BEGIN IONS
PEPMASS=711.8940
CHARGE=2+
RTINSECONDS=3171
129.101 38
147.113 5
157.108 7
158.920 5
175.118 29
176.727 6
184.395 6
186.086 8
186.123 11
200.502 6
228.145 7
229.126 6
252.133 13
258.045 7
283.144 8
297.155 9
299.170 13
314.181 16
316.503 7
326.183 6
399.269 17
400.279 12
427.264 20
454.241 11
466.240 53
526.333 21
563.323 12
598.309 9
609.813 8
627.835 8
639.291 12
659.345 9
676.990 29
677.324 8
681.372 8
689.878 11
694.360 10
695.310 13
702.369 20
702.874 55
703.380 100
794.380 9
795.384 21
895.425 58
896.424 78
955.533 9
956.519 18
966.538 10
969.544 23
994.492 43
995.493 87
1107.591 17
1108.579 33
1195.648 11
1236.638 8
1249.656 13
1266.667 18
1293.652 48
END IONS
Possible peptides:
1. RAPEGTGIIAGGPAR: highly likely, 90%
Elemental formula: C60H103N21O19 | Calculated monoisotopic mass: 1421.7739 Da | Bonds covered: 5 of 14 | Protein: Small ribosomal subunit protein uS5 (rpsE, C0CVH0) | Species: [Clostridium] asparagiforme | Stretches of unproven order: P3-E4, G5-A10, G11-A14
Interpreted peaks: 175.118 [y(1)], 969.544 [y(11)], 1195.648 [y(13)], 1266.667 [y(14)], 228.145 [b(2)], 454.241 [b(4)], 966.538 [b(10)], 157.108 [y(1)-H2O], 229.126 [y(2)-NH3], 326.183 [y(3)-NH3], 1249.656 [y(14)-NH3], 703.380 [precursor-NH3++], 186.086 [int. AGG], 299.170 [int. IAGG]

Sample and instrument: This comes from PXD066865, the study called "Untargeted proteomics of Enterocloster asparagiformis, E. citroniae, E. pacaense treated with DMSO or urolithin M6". Sample details: material: cell lysate; treatment: vehicle (DMSO); time: 4 h. Protein digestion was performed with trypsin. The peptides were measured on Orbitrap Fusion.